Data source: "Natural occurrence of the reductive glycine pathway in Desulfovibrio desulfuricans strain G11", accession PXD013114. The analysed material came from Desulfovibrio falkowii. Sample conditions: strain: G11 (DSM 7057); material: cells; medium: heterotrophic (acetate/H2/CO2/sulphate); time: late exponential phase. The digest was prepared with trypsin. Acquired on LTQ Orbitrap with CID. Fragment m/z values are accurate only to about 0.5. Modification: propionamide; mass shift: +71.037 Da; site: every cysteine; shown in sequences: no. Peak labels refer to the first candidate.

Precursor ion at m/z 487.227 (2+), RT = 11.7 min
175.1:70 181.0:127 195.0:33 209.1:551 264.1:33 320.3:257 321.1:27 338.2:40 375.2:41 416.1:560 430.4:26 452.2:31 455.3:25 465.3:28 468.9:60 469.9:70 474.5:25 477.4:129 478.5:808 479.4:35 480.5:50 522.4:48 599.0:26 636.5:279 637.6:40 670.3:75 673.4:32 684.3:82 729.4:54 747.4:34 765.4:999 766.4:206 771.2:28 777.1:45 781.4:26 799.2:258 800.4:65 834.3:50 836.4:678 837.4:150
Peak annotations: 765.4: y(6), 478.5: precursor-H2O++, 836.4: y(7), 209.1: b(2), 636.5: y(5), 799.2: b(7), 320.3: b(3)-H2O, 766.4: y(6) isotope, 837.4: y(7) isotope, 181.0: a(2), 670.3: b(6), 175.1: y(1), 800.4: b(7) isotope, 522.4: y(4), 375.2: y(3), 637.6: y(5) isotope, 338.2: b(3), 747.4: y(6)-H2O, 452.2: b(4), 781.4: b(7)-H2O
Best hit: HAENFAER
Conf.: 99%
Modified residues: none
Formula: C41H60N14O14
Intensity explained: 77%
Protein: Bacterioferritin (Defa_09500, A0ABQ0E6V6)
Position in protein: 59-66
Measured neutral mass: 972.439 Da